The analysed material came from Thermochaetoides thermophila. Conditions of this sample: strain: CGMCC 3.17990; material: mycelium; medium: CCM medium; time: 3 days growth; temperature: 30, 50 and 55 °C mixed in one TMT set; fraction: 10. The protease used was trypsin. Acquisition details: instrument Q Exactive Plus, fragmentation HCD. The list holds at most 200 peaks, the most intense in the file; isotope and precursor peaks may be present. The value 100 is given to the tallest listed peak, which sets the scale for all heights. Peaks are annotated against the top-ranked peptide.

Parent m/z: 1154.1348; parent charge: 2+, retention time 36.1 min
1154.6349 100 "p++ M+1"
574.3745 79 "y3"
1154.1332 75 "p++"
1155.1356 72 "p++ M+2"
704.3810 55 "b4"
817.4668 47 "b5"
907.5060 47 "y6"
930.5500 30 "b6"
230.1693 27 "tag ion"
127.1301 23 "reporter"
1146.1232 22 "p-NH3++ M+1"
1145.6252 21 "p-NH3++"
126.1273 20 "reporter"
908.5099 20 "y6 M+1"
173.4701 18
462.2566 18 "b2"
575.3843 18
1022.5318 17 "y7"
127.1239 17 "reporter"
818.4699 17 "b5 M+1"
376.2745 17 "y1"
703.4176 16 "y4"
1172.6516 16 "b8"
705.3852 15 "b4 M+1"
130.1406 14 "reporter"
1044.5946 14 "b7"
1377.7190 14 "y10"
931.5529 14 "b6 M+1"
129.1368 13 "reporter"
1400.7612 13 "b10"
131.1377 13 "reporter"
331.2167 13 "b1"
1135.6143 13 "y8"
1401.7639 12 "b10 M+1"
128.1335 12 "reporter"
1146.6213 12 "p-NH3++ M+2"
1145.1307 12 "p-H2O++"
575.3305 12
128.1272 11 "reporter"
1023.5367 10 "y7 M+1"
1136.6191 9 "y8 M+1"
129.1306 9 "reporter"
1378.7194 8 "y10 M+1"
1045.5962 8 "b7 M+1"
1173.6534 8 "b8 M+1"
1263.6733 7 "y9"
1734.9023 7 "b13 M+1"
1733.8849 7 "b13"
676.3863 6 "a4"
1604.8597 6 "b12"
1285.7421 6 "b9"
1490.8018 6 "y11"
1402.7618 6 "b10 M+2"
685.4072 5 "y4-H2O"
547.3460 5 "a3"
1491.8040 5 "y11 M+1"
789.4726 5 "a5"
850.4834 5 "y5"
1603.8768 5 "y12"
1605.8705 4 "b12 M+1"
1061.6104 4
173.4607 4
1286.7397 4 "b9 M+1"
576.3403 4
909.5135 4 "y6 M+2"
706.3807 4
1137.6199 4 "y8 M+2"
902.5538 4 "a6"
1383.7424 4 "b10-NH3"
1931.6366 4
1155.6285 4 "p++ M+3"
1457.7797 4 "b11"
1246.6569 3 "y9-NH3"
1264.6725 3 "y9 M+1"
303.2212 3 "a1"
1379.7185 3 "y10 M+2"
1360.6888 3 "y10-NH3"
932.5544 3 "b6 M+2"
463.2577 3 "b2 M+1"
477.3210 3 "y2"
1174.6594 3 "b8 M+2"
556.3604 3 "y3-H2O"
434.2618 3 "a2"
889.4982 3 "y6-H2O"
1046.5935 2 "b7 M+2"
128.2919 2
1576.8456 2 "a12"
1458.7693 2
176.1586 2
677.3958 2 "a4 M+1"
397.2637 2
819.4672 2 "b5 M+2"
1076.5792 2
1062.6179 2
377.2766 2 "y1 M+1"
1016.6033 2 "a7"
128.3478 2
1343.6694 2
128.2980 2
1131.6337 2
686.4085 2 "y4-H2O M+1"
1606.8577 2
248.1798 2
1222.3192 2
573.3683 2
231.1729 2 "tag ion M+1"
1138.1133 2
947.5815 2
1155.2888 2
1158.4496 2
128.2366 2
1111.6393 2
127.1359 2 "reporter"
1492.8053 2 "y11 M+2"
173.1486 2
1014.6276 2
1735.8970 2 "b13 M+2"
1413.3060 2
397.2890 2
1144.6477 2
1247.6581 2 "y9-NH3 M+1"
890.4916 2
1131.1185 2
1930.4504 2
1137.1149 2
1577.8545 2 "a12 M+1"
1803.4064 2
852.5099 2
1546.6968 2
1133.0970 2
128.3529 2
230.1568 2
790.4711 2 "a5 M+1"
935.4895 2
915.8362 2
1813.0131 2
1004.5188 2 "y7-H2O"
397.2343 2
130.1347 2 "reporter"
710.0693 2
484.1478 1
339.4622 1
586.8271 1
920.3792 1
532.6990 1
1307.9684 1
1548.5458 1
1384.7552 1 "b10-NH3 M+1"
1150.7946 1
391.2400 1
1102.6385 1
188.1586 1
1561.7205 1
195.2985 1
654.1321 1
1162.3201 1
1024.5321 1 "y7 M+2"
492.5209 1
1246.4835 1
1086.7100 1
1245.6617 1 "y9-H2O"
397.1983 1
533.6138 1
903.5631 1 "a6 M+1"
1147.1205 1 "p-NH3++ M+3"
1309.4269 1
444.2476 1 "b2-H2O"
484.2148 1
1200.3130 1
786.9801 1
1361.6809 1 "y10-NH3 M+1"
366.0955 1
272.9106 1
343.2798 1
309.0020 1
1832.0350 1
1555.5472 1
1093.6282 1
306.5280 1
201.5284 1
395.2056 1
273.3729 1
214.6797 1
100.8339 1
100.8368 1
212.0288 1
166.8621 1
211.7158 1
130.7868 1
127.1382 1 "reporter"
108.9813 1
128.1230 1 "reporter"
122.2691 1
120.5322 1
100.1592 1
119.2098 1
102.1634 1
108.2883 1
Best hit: (+229.16)-TMLELLNQLDGFEPTK(+229.16)
Probability: 99%
Not ruled out: none
Modifications: a TMT 6/10/11-plex tag on the N-terminus and a TMT 6/10/11-plex tag on K16
Elemental formula: C98[13C]8H173N21[15N]2O31S
Calculated monoisotopic mass: 2306.2598 Da
Precursor error: -2.0 ppm
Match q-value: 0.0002
Protein: 26S proteasome regulatory subunit 8 homolog (CTHT_0007690, G0RYS1)
Location: 255-270